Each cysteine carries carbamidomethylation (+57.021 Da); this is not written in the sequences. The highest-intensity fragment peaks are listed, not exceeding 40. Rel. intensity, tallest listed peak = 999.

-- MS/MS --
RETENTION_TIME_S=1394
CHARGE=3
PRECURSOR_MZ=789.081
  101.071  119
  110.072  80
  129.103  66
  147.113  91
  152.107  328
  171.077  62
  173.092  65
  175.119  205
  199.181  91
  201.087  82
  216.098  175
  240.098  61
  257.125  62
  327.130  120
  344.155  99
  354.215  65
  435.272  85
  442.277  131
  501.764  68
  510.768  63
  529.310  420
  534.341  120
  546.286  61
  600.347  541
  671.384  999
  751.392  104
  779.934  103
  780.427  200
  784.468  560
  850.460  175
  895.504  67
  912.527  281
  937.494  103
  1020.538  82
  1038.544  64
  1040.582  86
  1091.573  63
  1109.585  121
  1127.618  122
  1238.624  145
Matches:
- LIAHVGCVSTAESQQLAASAK(+68.03)R (prob. 99%)
Mods: crotonylation on K21 | Theoretical neutral mass: 2364.2220 Da | Intensity explained: 83% | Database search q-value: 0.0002 | Taxon: Escherichia coli | Precursor neutral mass: 2364.221 Da | Residues whose order the peaks leave open: L1-H4, G6-C7, A20-K21
Fragment annotation: immonium Q 101.071, immonium H 110.072, TA internal 173.092, y1 175.119, a2 199.181, AE internal 201.087, SQ internal 216.098, QQ internal 257.125, SQQ internal 344.155, y2-NH3 354.215, b4 435.272, y3 442.277, b10-H2O(2+) 510.768, y4 529.310, b5 534.341, b11-H2O(2+) 546.286, y5 600.347, y6 671.384, b7 751.392, y7 784.468, b8 850.460, y8-NH3 895.504, y8 912.527, b9 937.494, b10-H2O 1020.538, b10 1038.544, y9 1040.582, b11-H2O 1091.573, b11 1109.585, y10 1127.618, b12 1238.624

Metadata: The sample was prepared from Escherichia coli. Experimental condition: material: whole-cell protein; genotype: wild type; extract: crotonyl-lysine peptide enrichment. Proteolysis was carried out with trypsin. Acquisition: HCD on Q Exactive.